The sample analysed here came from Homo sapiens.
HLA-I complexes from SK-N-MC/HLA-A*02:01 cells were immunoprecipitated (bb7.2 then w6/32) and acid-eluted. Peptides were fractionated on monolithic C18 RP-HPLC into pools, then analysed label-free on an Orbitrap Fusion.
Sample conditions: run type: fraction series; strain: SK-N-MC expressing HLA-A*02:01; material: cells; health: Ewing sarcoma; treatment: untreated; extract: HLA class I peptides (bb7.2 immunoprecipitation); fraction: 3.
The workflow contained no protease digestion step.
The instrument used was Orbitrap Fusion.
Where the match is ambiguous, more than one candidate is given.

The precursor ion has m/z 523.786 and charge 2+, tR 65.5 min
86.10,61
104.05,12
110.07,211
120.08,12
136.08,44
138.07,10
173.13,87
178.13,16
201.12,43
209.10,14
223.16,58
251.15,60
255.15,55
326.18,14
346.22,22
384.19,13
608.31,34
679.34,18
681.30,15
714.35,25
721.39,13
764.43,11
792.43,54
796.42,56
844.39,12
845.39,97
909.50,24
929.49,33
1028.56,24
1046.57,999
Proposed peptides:
1) HLLEDIAHV [confident, 99%]
Chemical formula: C47H75N13O14
Theoretical neutral mass: 1045.5556 Da
Matched intensity: 79%
Bond coverage: 6 of 8
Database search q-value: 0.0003
Protein: Neurofilament heavy polypeptide (NEFH, P12036)
Residues: 173-181
Order not shown by the fragments: L3-D5
Explained peaks:
m/z 86.10: Imm-L/I
m/z 110.07: Imm-H
m/z 223.16: a2
m/z 251.15: b2
m/z 255.15: y2
m/z 326.18: y3
m/z 346.22: b3-H2O
m/z 608.31: b5
m/z 721.39: b6
m/z 764.43: a7
m/z 792.43: b7
m/z 796.42: y7
m/z 909.50: y8
m/z 929.49: b8
m/z 1046.57: precursor